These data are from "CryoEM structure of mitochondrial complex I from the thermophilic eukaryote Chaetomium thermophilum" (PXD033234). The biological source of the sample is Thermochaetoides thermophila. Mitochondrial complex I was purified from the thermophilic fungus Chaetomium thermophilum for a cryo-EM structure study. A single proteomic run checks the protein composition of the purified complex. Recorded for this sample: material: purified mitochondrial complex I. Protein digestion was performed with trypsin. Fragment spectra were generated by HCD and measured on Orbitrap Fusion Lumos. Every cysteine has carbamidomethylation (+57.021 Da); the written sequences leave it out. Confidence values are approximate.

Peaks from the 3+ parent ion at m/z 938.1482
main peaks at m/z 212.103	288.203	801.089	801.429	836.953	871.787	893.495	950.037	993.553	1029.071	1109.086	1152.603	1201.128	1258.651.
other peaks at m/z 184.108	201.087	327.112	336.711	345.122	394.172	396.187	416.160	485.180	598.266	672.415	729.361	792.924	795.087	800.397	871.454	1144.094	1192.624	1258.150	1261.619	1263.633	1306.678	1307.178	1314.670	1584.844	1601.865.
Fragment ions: {"y2": 288.203, "y5": 672.415, "y5(2+)": 336.711, "y14": 1601.865, "y14(2+)": 801.429, "y15(2+)": 836.953, "y16(2+)": 893.495, "y17(2+)": 950.037, "y18(2+)": 993.553, "y19(2+)": 1029.071, "y20(2+)": 1109.086, "y21(2+)": 1152.603, "y22(2+)": 1201.128, "y23(2+)": 1258.150, "y24(2+)": 1306.678, "y24(3+)": 871.454, "b2": 201.087, "y11-NH3": 1261.619, "y14-NH3": 1584.844, "y14-NH3(2+)": 792.924, "y21-NH3(2+)": 1144.094, "y22-NH3(2+)": 1192.624, "b4-H2O": 394.172, "PN-CO internal": 184.108, "PN internal": 212.103, "PSC-H2O internal": 327.112, "PSC internal": 345.122, "PNPS internal": 396.187, "PSCA internal": 416.160, "y24(3+) isotope": 871.787, "y23(2+) isotope": 1258.651, "y24(2+) isotope": 1307.178}
Candidate: EAPNPSCASLLAPLIAEFGSDRVEIR, 99%
Monoisotopic mass: 2811.4225 Da
Intensity explained: 93%
Backbone bonds with an ion: 13 of 25
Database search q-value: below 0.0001
From protein: CDP-diacylglycerol--glycerol-3-phosphate 3-phosphatidyltransferase (CTHT_0027700, G0S776)
Location: 89-114
Protein's organism: Chaetomium thermophilum
Observed mass: 2811.423 Da
Order not shown by the fragments: E1-A2, P13-D21, R22-E24, I25-R26